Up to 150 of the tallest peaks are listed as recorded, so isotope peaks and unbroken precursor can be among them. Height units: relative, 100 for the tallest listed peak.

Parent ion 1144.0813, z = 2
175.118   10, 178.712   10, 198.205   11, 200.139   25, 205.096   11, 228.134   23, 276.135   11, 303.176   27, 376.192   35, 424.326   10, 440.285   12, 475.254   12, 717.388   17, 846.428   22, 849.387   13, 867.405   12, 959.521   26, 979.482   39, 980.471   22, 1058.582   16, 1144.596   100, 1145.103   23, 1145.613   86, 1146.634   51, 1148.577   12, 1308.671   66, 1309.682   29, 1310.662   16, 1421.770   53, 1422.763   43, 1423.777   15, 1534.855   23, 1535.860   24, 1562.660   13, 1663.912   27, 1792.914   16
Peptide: YGFQEQLLYSVLEELVGSGR, probability 99%
Modifications: none
Mass error: -2.3 ppm
Intensity explained: 49%
Cleavages seen: 10 of 19
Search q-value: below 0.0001
From protein: E3 UFM1-protein ligase 1 (Ufl1, A0A8C2LM00)
Location: 210-229
Measured neutral mass: 2286.148 Da
Order not shown by the fragments: Y1-Q6, Y9-S10, E14-L15, G17-G19
Fragment matches: 175.118 is y1; 205.096 is int(GF); 276.135 is int(FQ); 376.192 is y4; 475.254 is y5; 717.388 is y7; 846.428 is y8; 849.387 is b7-NH3; 959.521 is y9; 979.482 is b8; 1058.582 is y10; 1308.671 is y12; 1309.682 is y12 iso1; 1421.770 is y13; 1422.763 is y13 iso1; 1423.777 is y13 iso2; 1534.855 is y14; 1535.860 is y14 iso1

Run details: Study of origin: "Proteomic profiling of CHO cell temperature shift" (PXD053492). Taxon: Cricetulus griseus. Sample details: strain: CHO-K1 (monoclonal antibody producing); material: cells; medium: SFM-II; treatment: 37 °C (no shift). For digestion, trypsin was used. Instrument used: Orbitrap Eclipse. Fragmentation used: HCD.